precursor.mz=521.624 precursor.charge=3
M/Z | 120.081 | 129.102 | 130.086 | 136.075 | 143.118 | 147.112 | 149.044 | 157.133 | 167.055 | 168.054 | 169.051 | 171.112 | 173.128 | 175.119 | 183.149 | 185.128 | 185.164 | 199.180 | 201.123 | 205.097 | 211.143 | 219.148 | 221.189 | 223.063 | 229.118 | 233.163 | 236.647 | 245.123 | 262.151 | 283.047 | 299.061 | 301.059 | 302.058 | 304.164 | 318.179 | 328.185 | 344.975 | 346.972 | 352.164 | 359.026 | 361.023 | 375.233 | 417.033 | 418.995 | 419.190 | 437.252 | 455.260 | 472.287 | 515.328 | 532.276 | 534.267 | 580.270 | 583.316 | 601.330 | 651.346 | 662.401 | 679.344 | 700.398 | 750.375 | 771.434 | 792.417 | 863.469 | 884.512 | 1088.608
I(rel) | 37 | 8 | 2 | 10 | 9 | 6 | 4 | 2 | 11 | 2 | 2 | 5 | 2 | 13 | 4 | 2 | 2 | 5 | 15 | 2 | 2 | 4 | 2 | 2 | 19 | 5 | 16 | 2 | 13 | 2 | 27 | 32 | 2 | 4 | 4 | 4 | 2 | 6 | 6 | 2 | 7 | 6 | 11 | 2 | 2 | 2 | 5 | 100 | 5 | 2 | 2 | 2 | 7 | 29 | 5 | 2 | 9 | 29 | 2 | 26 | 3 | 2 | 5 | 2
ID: LDVFGFLAVEPLSR [very high]
Theoretical neutral mass: 1561.8504 Da
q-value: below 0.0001
From protein: Carboxylesterase type B domain-containing protein (100121165, A0A7M7G691)
Protein positions: 387-400
Precursor neutral mass: 1561.850 Da
Stretches of unproven order: L1-D2
Explained peaks: 472.29 is y(4), 120.08 is imm F, 700.40 is y(6), 601.33 is y(5), 771.43 is y(7), 229.12 is b(2), 236.65 is y(4)++, 201.12 is a(2), 175.12 is y(1), 262.15 is y(2), 679.34 is b(6), 143.12 is internal AV-CO, 583.32 is y(5)-H2O, 375.23 is y(3), 352.16 is internal FGF, 455.26 is y(4)-NH3, 171.11 is internal AV, 884.51 is y(8), 651.35 is a(6), 183.15 is internal PL-CO, 318.18 is internal GFL, 328.19 is b(3), 304.16 is internal VFG, 245.12 is y(2)-NH3, 205.10 is internal FG, 419.19 is internal DVFG, 157.13 is internal LA-CO, 185.13 is internal LA, 863.47 is b(8), 211.14 is internal PL, 532.28 is b(5), 1088.61 is y(10)

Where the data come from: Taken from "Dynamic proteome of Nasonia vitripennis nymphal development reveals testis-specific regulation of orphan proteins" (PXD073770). The sample analysed here came from Nasonia vitripennis. enzyme=trypsin. The measurements were made on Q Exactive HF.